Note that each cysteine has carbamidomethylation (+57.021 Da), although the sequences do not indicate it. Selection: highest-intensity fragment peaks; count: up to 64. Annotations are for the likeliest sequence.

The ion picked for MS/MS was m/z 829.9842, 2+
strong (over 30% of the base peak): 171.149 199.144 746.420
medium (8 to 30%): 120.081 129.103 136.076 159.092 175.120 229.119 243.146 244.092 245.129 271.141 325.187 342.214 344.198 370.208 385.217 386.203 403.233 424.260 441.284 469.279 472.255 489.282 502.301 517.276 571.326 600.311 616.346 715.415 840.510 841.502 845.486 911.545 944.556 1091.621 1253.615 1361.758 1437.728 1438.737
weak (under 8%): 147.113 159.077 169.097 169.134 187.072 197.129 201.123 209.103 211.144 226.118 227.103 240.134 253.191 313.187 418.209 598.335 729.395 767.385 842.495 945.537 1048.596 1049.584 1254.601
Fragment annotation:
147.113	y1 +K
403.233	y3 +QQ
502.301	y4 +V
746.420	y6 +PF
845.486	y7 +V
944.556	y8 +V
1091.621	y9 +F
1361.758	y13
199.144	b2 +VV
469.279	b6
715.415	b8 +VF
129.103	y1-H2O
385.217	y3-H2O
386.203	y3-NH3
729.395	y6-NH3
171.149	a2
441.284	a6
169.134	internal VP-CO
197.129	internal VP
245.129	internal PF
271.141	internal VGGG
313.187	internal VVGG
344.198	internal VPF
472.255	internal PFVQ
600.311	internal PFVQQ
120.081	Imm-F
Best candidate: VVVGGGVFVVPFVQQK - 99%
Modified residues: none; Molecular formula: C80H127N19O19; Calculated monoisotopic mass: 1657.9556 Da; Explained intensity: 56%; Measured neutral mass: 1657.954 Da

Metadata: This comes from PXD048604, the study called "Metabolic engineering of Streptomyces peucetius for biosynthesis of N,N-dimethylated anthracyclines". The biological material was derived from Streptomyces peucetius subsp. caesius. Digestion was done with trypsin. Acquisition details: instrument Q Exactive HF, fragmentation HCD.